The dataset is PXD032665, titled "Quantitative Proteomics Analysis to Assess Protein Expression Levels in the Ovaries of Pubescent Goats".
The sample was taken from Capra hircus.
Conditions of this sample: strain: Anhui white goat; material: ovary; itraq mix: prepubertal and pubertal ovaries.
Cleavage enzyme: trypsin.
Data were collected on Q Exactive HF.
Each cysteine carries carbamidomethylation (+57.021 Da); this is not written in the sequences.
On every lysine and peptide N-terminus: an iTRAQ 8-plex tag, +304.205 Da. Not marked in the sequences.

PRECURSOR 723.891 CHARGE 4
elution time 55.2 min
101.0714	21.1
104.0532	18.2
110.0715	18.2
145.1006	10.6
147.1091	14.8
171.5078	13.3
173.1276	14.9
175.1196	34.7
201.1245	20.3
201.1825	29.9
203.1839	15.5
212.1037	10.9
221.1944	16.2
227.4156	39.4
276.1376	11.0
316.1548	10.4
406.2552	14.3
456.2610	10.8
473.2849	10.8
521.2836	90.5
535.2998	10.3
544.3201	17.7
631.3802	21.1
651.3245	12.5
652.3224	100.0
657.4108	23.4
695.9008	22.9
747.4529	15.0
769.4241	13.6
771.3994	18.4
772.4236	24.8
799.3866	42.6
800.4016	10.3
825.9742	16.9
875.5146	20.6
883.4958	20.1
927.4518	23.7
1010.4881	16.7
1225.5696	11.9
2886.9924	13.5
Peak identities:
ion	m/z
imm Q	101.0714
imm M	104.0532
TV-28 internal	173.1276
y1	175.1196
TV internal	201.1245
b1	406.2552
y4-17	456.2610
y4	473.2849
b2	521.2836
y5	544.3201
y9^2	631.3802
b3	652.3224
y6	657.4108
y10^2	695.9008
y11^2	769.4241
a4	771.3994
y7	772.4236
b4	799.3866
y12^2	825.9742
y13^2	883.4958
b5	927.4518
b6-18	1010.4881
b8-17	1225.5696
Interpretation: TDMFQTVDLFEGKDLAAVQR (near certain)
Intensity explained: 69% | Bond coverage: 15 of 19 | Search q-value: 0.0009 | Stretches of unproven order: T6-V7, G12-K13, A17-Q19